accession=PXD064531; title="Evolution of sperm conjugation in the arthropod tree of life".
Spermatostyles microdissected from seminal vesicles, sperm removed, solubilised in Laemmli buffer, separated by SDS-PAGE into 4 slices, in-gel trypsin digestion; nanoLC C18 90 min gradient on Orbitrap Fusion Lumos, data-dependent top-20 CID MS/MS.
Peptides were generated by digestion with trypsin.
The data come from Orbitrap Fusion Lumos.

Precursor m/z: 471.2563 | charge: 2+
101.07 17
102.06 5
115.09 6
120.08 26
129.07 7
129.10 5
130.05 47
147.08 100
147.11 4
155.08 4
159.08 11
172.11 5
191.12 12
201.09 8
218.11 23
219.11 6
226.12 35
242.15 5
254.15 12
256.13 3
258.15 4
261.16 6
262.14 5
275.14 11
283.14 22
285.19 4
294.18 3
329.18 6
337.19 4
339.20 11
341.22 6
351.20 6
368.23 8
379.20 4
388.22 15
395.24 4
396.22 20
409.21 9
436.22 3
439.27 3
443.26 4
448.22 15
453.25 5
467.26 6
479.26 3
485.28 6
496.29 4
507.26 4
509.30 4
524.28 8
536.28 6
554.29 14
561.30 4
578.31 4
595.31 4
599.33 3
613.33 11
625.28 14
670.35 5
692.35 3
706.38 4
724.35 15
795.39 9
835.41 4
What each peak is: 147.08 [y1+ +Q], 218.11 [y2+ +A], 275.14 [y3+ +G], 388.22 [y4+ +L], 613.33 [y6+ +PQ], 670.35 [y7+ +G], 159.08 [b2+ +AS], 329.18 [b4+ +LG], 554.29 [b6+ +PQ], 129.07 [y1-H2O+], 130.05 [y1-NH3+], 201.09 [y2-NH3+], 254.15 [b3-H2O+], 536.28 [b6-H2O+], 155.08 [internal GP], 226.12 [internal PQ], 242.15 [internal QL], 258.15 [internal SLG], 283.14 [internal GPQ], 339.20 [internal PQL], 396.22 [internal LGPQ], 467.26 [internal PQLGA], 101.07 [imm. Q]
Putative IDs:
1. ASLGPQLGAQ (50%)
2. ASIGPQLGAQ (50%)
Precursor neutral mass: 940.498 Da